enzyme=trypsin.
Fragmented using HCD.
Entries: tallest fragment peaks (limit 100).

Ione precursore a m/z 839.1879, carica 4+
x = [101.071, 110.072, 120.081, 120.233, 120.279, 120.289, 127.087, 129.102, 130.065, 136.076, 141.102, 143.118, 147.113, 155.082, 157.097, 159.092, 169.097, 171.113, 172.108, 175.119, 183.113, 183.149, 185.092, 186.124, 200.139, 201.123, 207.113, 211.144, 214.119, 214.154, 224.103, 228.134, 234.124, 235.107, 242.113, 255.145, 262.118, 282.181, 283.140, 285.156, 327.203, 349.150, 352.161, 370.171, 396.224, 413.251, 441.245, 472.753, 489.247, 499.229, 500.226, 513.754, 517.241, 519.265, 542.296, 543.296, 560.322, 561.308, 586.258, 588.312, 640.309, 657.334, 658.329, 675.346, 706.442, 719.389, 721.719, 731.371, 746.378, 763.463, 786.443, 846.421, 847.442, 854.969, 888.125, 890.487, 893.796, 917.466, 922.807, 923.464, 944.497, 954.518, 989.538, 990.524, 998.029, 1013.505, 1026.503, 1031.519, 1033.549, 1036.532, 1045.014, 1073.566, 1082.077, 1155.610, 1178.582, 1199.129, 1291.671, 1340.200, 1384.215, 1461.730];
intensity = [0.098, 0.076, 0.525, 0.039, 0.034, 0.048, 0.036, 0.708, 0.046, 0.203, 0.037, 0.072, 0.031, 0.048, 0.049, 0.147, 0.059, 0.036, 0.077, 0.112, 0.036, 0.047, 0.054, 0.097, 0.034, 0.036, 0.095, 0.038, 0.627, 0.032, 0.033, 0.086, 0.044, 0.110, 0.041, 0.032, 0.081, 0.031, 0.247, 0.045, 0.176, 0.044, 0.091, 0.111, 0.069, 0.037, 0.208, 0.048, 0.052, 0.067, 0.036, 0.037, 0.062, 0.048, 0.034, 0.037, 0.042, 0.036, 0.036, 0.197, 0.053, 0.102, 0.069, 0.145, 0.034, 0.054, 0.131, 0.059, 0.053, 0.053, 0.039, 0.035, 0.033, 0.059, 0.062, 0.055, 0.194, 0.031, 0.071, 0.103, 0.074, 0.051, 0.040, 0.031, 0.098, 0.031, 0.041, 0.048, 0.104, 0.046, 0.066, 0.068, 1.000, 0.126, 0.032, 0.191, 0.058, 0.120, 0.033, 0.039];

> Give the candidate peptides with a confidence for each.
[Carbamidomethyl]-VGLNFSPGQSFPASQAHLRVTASPQSLC[Carbamidomethyl]ALR
Est. probability: 0.90

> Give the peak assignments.
175.119: y1; 519.265: y4; 719.389: y6; 847.442: y7; 944.497: y8; 472.753: y8++; 786.443: y14++; 854.969: y15++; 890.487: y16++; 954.518: y17++; 998.029: y18++; 1033.549: y19++; 1082.077: y20++; 721.719: y20+++; 1155.610: y21++; 1199.129: y22++; 1291.671: y24++; 1340.200: y25++; 893.796: y25+++; 922.807: y26+++; 157.097: b1; 214.119: b2; 327.203: b3; 441.245: b4; 588.312: b5; 675.346: b6; 1073.566: y20-NH3++; 657.334: b6-H2O; 1026.503: b10-H2O; 129.102: a1; 186.124: a2; 413.251: a4; 560.322: a5; 127.087: PG-CO internal; 141.102: PA-CO internal; 143.118: GL-CO internal; 155.082: PG internal; 169.097: PA internal; 171.113: GL internal; 183.113: VT-H2O internal; 185.092: SP internal; 200.139: LN-CO internal; 201.123: VT internal; 207.113: FS-CO internal; 224.103: SPG-H2O internal; 228.134: LN internal; 234.124: NF-CO internal; 235.107: FS internal; 242.113: SPG internal; 262.118: NF internal; 283.140: PGQ internal; 285.156: GLN internal; 349.150: NFS internal; 370.171: SPGQ internal; 517.241: PGQSF internal; 101.071: immonium Q; 110.072: immonium H; 120.081: immonium F

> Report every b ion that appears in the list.
b1, b2, b3, b4, b5 and b6.

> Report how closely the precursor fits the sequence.
The calculated m/z is 839.1847, so the error is +3.8 ppm.